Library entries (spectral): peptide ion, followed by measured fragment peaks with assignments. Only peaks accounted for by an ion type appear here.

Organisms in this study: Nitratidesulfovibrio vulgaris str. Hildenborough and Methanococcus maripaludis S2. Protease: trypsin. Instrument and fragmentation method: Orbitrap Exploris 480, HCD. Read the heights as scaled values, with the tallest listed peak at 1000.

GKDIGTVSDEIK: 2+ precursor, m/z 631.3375
129.102; 1000 "y1-18"
130.087; 61 "y1-17"
147.113; 197 "y1"
169.098; 84 "b2-17"
186.124; 455 "b2"
242.186; 42 "y2-18"
260.198; 146 "y2"
272.161; 30 "int(IGT)"
283.139; 158 "b3-18"
301.151; 438 "b3"
371.229; 53 "y3-18"
386.244; 152 "a4"
387.185; 39 "int(DIGT)"
389.238; 103 "y3"
414.236; 209 "b4"
573.294; 38 "y5-18"
591.300; 166 "y5"
622.329; 120 "p-18^2"
690.366; 106 "y6"
791.416; 123 "y7"
830.428; 60 "y8-18"
848.438; 931 "y8"
873.442; 57 "b9"
961.524; 304 "y9"
1002.482; 87 "b10"
1058.549; 42 "y10-18"
1076.552; 595 "y10"
1115.556; 43 "b11"
1116.560; 60 "b11 M+1"
Confidence: near certain